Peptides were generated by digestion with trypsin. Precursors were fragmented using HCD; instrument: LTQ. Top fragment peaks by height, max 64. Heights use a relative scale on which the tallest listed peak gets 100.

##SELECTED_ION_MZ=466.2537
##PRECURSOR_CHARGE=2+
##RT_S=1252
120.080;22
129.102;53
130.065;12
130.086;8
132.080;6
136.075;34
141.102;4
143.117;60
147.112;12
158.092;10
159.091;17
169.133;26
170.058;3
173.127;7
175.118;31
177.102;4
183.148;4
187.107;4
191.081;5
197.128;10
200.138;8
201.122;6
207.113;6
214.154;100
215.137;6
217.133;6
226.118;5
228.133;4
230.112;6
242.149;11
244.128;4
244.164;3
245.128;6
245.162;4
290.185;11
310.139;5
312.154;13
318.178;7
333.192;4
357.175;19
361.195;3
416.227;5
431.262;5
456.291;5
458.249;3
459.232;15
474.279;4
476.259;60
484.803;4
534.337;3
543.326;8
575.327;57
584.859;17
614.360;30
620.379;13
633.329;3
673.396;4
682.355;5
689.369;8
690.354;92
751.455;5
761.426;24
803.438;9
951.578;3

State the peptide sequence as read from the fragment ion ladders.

The precursor ion (m/z 466.2537, charge 2+) has a neutral mass of 930.493 Da.

Stepping through the y ions from the C-terminus, beginning from water plus a proton (19.018):
y1 175.118: +156.100 = R
y? 476.259: +301.141 = an open gap
y? 575.327: +99.068 = V
y? 690.354: +115.027 = D
y? 803.438: +113.084 = L/I
Gap between the last y ion and the whole peptide (MH+): 128.06 = A with the terminal +57.02

The b ladder begins at 1.007 (a proton) and is read from the N-terminus:
b2 242.149: +241.142 = a gap (could be L/I + Q, in either order)
b3 357.175: +115.026 = D

Partial sequence: [+57.0215]-ALDV<gap 301.141>R. Mass does not tell L from I, so L stands for either.

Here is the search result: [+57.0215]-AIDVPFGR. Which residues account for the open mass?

The gap of 301.141 is PFG, calculated 301.143.
Its calculated mass is 930.492 Da, and the precursor gives 930.493.

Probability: 0.90
Annotation: immonium F 120.080, y1-NH3 158.092, int VP-CO 169.133, y1 175.118, int VP 197.128, a2 214.154, int PF-CO 217.133, b2 242.149, int PF 245.128, int DVP 312.154, b3 357.175, y3-H2O 361.195, y4-H2O 458.249, y4-NH3 459.232, y4 476.259, y5 575.327, b6-H2O 682.355, y6 690.354, y7 803.438